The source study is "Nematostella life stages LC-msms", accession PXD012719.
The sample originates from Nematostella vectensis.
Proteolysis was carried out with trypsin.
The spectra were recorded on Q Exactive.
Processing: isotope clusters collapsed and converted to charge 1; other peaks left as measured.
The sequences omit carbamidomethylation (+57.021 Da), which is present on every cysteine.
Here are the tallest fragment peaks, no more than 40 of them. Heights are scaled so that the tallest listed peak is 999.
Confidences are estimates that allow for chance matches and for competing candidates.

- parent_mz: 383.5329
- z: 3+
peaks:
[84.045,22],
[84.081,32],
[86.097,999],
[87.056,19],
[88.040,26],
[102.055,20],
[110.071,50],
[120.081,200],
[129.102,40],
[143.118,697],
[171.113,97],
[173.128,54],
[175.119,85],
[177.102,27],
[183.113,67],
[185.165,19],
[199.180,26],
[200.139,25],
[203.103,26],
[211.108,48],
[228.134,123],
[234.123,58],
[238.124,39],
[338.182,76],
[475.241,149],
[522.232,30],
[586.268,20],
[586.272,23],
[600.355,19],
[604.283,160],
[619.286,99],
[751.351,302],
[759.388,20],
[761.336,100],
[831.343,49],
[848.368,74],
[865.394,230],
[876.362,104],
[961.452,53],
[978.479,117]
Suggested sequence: GLLNFEHYR (confidence 99%)
Chemical formula: C53H77N15O14; Calculated mass: 1147.5774 Da; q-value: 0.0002; Organism: Nematostella vectensis; Precursor neutral mass: 1147.577 Da; Order not shown by the fragments: G1-L2
Fragment matches: imm(L/I) 86.10 | a2 143.12 | y5 751.35 | y6 865.39 | imm(F) 120.08 | y4 604.28 | y3 475.24 | int(LN) 228.13 | y7 978.48 | b2 171.11 | y1 175.12 | y2 338.18 | y6-NH3 848.37 | y7-NH3 961.45 | imm(H) 110.07 | y3++ 238.12 | int(LN-CO) 200.14 | y4-H2O 586.27 | imm(E-H2O) 84.05 | imm(E) 102.06 | imm(N) 87.06